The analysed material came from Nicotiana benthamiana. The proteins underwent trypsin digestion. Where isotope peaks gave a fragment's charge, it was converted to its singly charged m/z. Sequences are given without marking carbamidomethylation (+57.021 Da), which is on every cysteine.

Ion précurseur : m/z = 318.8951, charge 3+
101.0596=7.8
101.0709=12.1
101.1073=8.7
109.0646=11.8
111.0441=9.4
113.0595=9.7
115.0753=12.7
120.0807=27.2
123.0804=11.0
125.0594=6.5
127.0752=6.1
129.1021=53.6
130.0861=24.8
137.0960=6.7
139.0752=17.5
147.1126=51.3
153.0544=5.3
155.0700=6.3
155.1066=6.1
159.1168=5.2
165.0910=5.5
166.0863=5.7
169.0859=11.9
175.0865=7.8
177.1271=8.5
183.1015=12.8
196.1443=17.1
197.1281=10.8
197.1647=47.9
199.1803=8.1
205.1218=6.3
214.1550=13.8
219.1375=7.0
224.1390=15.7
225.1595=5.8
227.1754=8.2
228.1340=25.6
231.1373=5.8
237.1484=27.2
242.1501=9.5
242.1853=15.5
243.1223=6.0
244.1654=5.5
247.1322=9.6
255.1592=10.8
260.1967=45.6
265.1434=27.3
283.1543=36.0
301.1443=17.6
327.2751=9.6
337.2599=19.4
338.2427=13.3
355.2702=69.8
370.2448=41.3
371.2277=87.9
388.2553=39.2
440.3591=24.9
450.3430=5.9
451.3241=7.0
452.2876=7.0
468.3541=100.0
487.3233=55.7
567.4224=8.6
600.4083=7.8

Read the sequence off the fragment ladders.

Precursor at m/z 318.8951 and 3+, hence neutral mass 953.663 Da.

y series, reading in from the C-terminus, initial value water plus a proton (19.018):
y1 147.1126: +128.0948 = K
y2 260.1967: +113.0841 = L/I
y3 388.2553: +128.0586 = Q
y4 487.3233: +99.0680 = V
y5 600.4083: +113.0850 = L/I
The gap from the last y ion to the whole peptide (MH+) is 354.26, which corresponds to a gap of unknown composition

b ions in order from the N-terminus, measured from a proton (1.007):
b2 242.1853: +241.1780 = possibly K + L/I
b3 355.2702: +113.0849 = L/I
b4 468.3541: +113.0839 = L/I
b5 567.4224: +99.0683 = V
The last b ion falls 369.24 short of MH+ minus water, which corresponds to a gap of unknown composition

Combined: [241.1780]LLVQLK. These steps give only the mass of each gap. Each L may be isoleucine.

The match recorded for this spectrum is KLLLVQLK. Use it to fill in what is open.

KL accounts for the 241.1780 gap (calc. 241.179).
The whole peptide comes to 953.664 Da, against 953.663 measured.

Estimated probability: 99%
Assigned peaks:
101.0709: Imm-Q
101.1073: a1
129.1021: y1-H2O
130.0861: y1-NH3
147.1126: y1
199.1803: internal LL-CO
214.1550: internal QL-CO
225.1595: b2-NH3
227.1754: internal LL
228.1340: internal VQ
242.1501: internal QL
242.1853: b2
244.1654: y4 2+
260.1967: y2
327.2751: a3
337.2599: b3-H2O
338.2427: b3-NH3
355.2702: b3
370.2448: y3-H2O
371.2277: y3-NH3
388.2553: y3
440.3591: a4
450.3430: b4-H2O
451.3241: b4-NH3
468.3541: b4
487.3233: y4
567.4224: b5
600.4083: y5